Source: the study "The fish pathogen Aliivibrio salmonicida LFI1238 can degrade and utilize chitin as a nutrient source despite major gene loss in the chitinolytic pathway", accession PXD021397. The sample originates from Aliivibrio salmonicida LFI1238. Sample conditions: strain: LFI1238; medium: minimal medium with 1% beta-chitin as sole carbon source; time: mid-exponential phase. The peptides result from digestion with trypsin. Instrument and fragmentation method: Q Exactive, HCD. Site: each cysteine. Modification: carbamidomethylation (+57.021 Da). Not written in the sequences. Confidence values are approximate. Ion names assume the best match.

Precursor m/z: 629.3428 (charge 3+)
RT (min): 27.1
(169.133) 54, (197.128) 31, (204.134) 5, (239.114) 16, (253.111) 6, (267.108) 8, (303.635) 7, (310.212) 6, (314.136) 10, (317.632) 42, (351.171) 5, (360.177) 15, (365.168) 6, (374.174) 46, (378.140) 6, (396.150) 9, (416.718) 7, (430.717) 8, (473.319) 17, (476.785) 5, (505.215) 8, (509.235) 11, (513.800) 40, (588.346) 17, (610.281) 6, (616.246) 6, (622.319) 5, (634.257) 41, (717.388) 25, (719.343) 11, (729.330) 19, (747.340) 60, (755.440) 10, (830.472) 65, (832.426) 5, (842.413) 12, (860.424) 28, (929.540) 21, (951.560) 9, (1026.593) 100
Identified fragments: y9 = 1026.59, y7 = 830.47, b6 = 747.34, internal PV-28 = 169.13, b6^2+ = 374.17, b5^2+ = 317.63, b5 = 634.26, y9^2+ = 513.80, internal PV = 197.13, b7 = 860.42, y6 = 717.39, y8 = 929.54, b6-18 = 729.33, y5 = 588.35, y4 = 473.32, b2 = 239.11, b7-18 = 842.41, a6 = 719.34, internal HEEL = 509.24, internal HEE = 396.15, internal HE = 267.11, b7^2+ = 430.72, b4 = 505.22, b5-18 = 616.25, internal IPV = 310.21, internal HEE-18 = 378.14, b4^2+ = 253.11, b6-18^2+ = 365.17, y2 = 204.13, a7 = 832.43
Hits:
1. HTHEELIPVLEDRLKG - 99%
Chemical formula: C83H136N24O26
Calculated mass: 1885.0058 Da
Precursor error: +0.4 ppm
Neutral mass: 1885.007 Da